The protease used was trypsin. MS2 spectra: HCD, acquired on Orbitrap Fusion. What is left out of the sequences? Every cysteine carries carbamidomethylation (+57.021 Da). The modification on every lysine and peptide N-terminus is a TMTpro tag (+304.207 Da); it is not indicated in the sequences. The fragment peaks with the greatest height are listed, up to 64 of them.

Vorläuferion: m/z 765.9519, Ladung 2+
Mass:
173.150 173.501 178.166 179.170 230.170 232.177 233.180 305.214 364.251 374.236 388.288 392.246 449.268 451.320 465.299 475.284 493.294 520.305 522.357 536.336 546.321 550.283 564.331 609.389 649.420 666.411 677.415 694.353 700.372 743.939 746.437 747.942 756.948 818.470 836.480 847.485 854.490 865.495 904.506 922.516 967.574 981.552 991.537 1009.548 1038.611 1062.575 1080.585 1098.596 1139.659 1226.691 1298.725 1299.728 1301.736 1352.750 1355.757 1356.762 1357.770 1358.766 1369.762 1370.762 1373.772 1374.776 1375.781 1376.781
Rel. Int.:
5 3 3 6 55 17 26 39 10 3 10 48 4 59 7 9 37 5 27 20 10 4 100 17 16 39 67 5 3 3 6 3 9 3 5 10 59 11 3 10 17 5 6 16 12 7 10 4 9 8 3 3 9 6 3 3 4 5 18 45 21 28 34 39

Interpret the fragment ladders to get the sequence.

Converting the precursor at m/z 765.9519 (2+) to neutral mass gives 1529.889 Da.

y ions: C-terminus first, starting mass water plus a proton (19.018):
y1 451.320: +432.302 = K(+304.21)
y2 522.357: +71.037 = A
y3 609.389: +87.032 = S
y4 666.411: +57.022 = G
y6 854.490: +188.079 = possibly G + M, or S + T (order not shown)
y7 967.574: +113.084 = L/I
y8 1038.611: +71.037 = A
y9 1139.659: +101.048 = T
From the last y ion to the whole peptide (MH+): 391.24 = S with the terminal +304.21

From the N-terminus, the b series, with one proton (1.007) as its origin:
b1 392.246: +391.239 = S with the terminal +304.21
b2 493.294: +101.048 = T
b3 564.331: +71.037 = A
b4 677.415: +113.084 = L/I
b6 865.495: +188.080 = possibly G + M, or S + T (order not shown)
b7 922.516: +57.021 = G
b8 1009.548: +87.032 = S
b9 1080.585: +71.037 = A
How far from the last b ion to MH+ minus water? 432.30 = K(+304.21)

These steps get as far as STAL(188.080 Da)GSAK, leaving the gaps open. L is written for L/I.

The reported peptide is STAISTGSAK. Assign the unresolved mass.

The gap of 188.080 is ST, calculated 188.080.
The whole peptide comes to 1529.891 Da, against 1529.889 measured.

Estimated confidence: 99%
Assignments: 305.214 (tag ion); 364.251 (a1); 392.246 (b1); 451.320 (y1); 465.299 (a2); 475.284 (b2-H2O); 493.294 (b2); 522.357 (y2); 536.336 (a3); 546.321 (b3-H2O); 564.331 (b3); 609.389 (y3); 649.420 (a4); 666.411 (y4); 677.415 (b4); 746.437 (b5-H2O); 756.948 (precursor-H2O(2+)); 836.480 (y6-H2O); 847.485 (b6-H2O); 854.490 (y6); 865.495 (b6); 904.506 (b7-H2O); 922.516 (b7); 967.574 (y7); 981.552 (a8); 991.537 (b8-H2O); 1009.548 (b8); 1038.611 (y8); 1062.575 (b9-H2O); 1080.585 (b9); 1139.659 (y9)